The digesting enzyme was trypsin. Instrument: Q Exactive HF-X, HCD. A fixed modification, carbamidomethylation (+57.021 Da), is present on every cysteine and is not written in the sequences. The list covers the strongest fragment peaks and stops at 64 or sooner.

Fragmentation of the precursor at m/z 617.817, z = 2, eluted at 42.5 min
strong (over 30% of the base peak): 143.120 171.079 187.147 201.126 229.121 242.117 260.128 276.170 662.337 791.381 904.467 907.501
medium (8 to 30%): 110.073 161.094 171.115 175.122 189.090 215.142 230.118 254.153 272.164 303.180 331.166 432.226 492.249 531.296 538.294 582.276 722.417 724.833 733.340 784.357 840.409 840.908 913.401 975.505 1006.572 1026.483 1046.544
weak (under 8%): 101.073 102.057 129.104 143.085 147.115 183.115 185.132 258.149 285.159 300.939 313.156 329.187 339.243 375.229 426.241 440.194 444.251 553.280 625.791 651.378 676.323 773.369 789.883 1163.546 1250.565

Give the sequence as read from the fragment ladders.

The precursor ion at m/z 617.817 carries charge 2+, so its neutral mass is 1233.619 Da.

y series, C-terminal end first, starting from the mass of water plus a proton (19.018):
y1 175.122: +156.104 = R
y2 303.180: +128.058 = Q
y3 432.226: +129.046 = E
y4 531.296: +99.070 = V
y5 662.337: +131.041 = M
y6 791.381: +129.044 = E
y7 904.467: +113.086 = L/I
y8 975.505: +71.038 = A
y9 1046.544: +71.039 = A
Step from the last y ion to MH+: 188.08 = a gap, perhaps S + T

For the b series, read from the N-terminus and start from a proton (1.007):
b2 189.090: +188.083 = a gap, perhaps S + T
b3 260.128: +71.038 = A
b4 331.166: +71.038 = A
b5 444.251: +113.085 = L/I

These steps get as far as [188.083]AALEMVEQR, leaving the gaps open. I and L are not distinguished.

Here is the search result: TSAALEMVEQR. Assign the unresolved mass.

Gap 188.083 -> TS (188.080)
Total: 1233.602 Da calculated, 1233.619 Da from the precursor.

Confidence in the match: confident
What each peak is: 101.073 immonium Q | 102.057 immonium E | 161.094 a2 | 171.079 b2-H2O | 175.122 y1 | 189.090 b2 | 230.118 int. SAA | 242.117 b3-H2O | 260.128 b3 | 303.180 y2 | 313.156 b4-H2O | 331.166 b4 | 426.241 b5-H2O | 432.226 y3 | 444.251 b5 | 531.296 y4 | 662.337 y5 | 773.369 y6-H2O | 791.381 y6 | 904.467 y7 | 975.505 y8 | 1046.544 y9
Further peaks fit a co-eluting peptide: GITINTSHIEYETDTR, charge 3, m/z 617.31; its peaks: 171.115 b2 | 272.164 b3 | 276.170 y2 | 492.249 y4 | 784.357 y6 | 913.401 y7 | 1026.483 y8 | 1163.546 y9